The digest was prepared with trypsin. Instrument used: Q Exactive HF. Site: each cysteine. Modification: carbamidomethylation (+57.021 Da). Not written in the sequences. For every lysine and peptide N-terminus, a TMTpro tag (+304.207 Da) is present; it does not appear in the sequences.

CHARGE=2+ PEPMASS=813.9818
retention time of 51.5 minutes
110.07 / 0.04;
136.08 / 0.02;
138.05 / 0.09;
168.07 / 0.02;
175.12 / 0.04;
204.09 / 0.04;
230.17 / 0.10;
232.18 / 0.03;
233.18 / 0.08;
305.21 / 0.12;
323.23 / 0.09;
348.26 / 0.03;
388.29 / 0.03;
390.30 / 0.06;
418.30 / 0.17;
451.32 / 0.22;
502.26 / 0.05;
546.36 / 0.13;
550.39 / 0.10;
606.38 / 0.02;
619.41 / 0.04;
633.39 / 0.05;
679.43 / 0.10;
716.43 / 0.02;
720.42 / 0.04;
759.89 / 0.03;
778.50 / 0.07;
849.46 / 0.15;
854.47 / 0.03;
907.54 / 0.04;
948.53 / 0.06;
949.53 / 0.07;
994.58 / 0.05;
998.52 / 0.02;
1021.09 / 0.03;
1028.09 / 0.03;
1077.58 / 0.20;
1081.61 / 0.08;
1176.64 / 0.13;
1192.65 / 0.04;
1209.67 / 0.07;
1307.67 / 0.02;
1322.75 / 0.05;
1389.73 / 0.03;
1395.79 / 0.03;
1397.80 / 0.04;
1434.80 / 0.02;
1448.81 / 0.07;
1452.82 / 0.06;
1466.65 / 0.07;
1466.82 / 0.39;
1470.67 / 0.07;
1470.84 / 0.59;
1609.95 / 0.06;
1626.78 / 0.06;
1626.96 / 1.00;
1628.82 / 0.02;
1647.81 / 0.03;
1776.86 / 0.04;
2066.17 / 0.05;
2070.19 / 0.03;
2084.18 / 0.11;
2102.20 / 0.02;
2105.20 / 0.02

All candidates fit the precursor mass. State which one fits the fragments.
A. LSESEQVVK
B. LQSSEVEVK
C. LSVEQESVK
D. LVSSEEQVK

Candidate B. For the b and y ions, the match counts are 6 for A, 16 for B, 6 for C and 7 for D.

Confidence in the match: 99%
Annotation: 1626.96: parent; 451.32: y1; 1077.58: b7; 418.30: b1; 849.46: b5; 1176.64: b8; 546.36: b2; 305.21: tag ion; 679.43: y3; 550.39: y2; 1081.61: y7; 1209.67: y8; 778.50: y4; 949.53: b6 M+1; 390.30: a1; 948.53: b6; 994.58: y6; 633.39: b3; 1192.65: y8-NH3; 720.42: b4; 907.54: y5